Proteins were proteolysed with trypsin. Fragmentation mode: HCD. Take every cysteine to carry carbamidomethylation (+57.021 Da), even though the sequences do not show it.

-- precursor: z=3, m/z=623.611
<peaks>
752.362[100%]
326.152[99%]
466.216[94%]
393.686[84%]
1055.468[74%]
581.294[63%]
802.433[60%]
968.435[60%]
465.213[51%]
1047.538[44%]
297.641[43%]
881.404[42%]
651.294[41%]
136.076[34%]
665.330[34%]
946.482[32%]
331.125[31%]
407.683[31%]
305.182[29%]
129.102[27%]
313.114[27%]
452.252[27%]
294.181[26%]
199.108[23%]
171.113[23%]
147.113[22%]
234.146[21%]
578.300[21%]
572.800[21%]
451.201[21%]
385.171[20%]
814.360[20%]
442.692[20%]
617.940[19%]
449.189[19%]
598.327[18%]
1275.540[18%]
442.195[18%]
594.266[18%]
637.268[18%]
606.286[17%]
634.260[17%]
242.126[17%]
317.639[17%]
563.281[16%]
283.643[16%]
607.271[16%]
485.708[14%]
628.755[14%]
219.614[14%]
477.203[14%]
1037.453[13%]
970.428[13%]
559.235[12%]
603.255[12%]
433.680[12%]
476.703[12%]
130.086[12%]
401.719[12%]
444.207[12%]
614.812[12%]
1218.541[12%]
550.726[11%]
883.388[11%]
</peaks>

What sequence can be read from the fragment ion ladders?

The precursor, m/z 623.611 with charge state 3+, has neutral mass 1867.811 Da.

The y-ion series, read from the C-terminus, with a start of 19.018 (water plus a proton):
y1 147.113: +128.095 = K
y2 234.146: +87.033 = S
y3 305.182: +71.036 = A
y4 465.213: +160.031 = C(+57.02)
y5 578.300: +113.087 = L/I
y6 665.330: +87.030 = S
y7 752.362: +87.032 = S
y8 881.404: +129.042 = E
y9 968.435: +87.031 = S
y10 1055.468: +87.033 = S
y11 1218.541: +163.073 = Y
Whole peptide (MH+) minus the last y ion: 650.28 = a gap, left open

The b ladder begins at 1.007 (a proton) and is read from the N-terminus:
b(n) 466.216: +465.209 = a gap, left open
b(n) 651.294: +185.078 = a gap (could be A + N, or G + Q, in either order)
b(n) 814.360: +163.066 = Y

Combined: [gap 465.209][gap 185.078]YSSESSLCASK. These steps give only the mass of each gap. Read L as L or I.

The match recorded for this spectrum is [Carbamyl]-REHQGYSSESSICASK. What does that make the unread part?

[Carbamyl]-REH weighs 465.208, for the gap of 465.209.
QG weighs 185.080, for the gap of 185.078.
Total: 1867.812 Da calculated, 1867.811 Da from the precursor.

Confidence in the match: 0.99
Peak assignments:
m/z 129.102: y_1-H2O
m/z 130.086: y_1-NH3
m/z 136.076: imm Y
m/z 147.113: y_1
m/z 234.146: y_2
m/z 297.641: b_4++
m/z 305.182: y_3
m/z 317.639: b_5-NH3++
m/z 326.152: b_5++
m/z 407.683: b_6++
m/z 442.195: b_7-H2O++
m/z 449.189: b_3-NH3
m/z 451.201: b_7++
m/z 465.213: y_4
m/z 466.216: b_3
m/z 485.708: b_8-H2O++
m/z 550.726: b_9-NH3++
m/z 559.235: b_9++
m/z 578.300: y_5
m/z 617.940: prec-NH3+++
m/z 637.268: b_11-H2O++
m/z 651.294: b_5
m/z 665.330: y_6
m/z 752.362: y_7
m/z 814.360: b_6
m/z 881.404: y_8
m/z 883.388: b_7-H2O
m/z 968.435: y_9
m/z 1037.453: y_10-H2O
m/z 1055.468: y_10
m/z 1218.541: y_11